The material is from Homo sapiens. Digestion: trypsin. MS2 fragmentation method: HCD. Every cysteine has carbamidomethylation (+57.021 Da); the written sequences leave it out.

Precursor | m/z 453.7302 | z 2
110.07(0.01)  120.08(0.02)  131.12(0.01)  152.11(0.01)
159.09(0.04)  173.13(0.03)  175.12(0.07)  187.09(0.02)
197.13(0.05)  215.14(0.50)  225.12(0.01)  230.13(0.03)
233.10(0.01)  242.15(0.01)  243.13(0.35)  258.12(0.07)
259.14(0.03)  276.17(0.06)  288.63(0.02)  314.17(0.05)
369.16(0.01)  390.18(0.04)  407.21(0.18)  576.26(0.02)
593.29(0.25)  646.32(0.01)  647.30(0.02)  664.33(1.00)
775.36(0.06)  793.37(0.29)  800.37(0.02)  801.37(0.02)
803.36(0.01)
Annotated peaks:
175.12 y1
276.17 y2
407.21 y3
593.29 y4
664.33 y5
793.37 y6
243.13 b2
314.17 b3
259.14 y2-NH3
390.18 y3-NH3
576.26 y4-NH3
288.63 y4-NH3 2+
646.32 y5-H2O
647.30 y5-NH3
775.36 y6-H2O
225.12 b2-H2O
215.14 a2
230.13 int(AW-CO)
233.10 int(MT)
258.12 int(AW)
159.09 immonium W
Rank 1: LQ[Deamidated]AWMTR
P(correct): 99%
Chemical formula: C40H63N11O11S
Intensity explained: 93%
Bond coverage: 6 of 6
Protein match: Sorting nexin-9 (SNX9, Q9Y5X1)
Protein positions: 331-337
Species: Homo sapiens
Stretches of unproven order: none